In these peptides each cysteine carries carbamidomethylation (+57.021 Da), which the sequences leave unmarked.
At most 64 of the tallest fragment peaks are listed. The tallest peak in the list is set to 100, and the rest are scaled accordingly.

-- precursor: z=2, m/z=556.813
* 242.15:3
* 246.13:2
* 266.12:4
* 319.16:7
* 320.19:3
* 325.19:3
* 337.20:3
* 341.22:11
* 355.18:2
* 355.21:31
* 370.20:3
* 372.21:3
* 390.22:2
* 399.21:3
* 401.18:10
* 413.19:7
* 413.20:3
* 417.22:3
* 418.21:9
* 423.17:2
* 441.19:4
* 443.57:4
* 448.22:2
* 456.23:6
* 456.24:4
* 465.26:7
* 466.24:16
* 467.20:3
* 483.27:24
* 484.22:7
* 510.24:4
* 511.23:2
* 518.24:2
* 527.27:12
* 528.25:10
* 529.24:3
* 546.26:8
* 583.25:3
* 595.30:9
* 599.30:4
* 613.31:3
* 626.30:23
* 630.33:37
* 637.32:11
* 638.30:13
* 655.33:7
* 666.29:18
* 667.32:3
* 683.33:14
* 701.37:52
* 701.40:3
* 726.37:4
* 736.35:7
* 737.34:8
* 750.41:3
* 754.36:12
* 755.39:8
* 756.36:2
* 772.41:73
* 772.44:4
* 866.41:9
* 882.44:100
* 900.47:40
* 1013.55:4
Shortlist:
1. VIQAAFQHAK (99%)
Modifications: none | Calculated mass: 1111.6138 Da | Explained intensity: 45% | Cleavages seen: 7 of 9
Labelled peaks:
int(QH)	266.12
y3-H2O	337.20
b3	341.22
y3	355.21
int(FQH)	413.19
int(QAAF)	418.21
y4-H2O	465.26
y4-NH3	466.24
y4	483.27
y5-NH3	613.31
y5	630.33
y6	701.37
y7	772.41
y8	900.47
y9	1013.55

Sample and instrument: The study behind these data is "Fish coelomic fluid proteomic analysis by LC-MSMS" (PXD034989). The peptides result from digestion with trypsin. Which instrument? timsTOF Pro.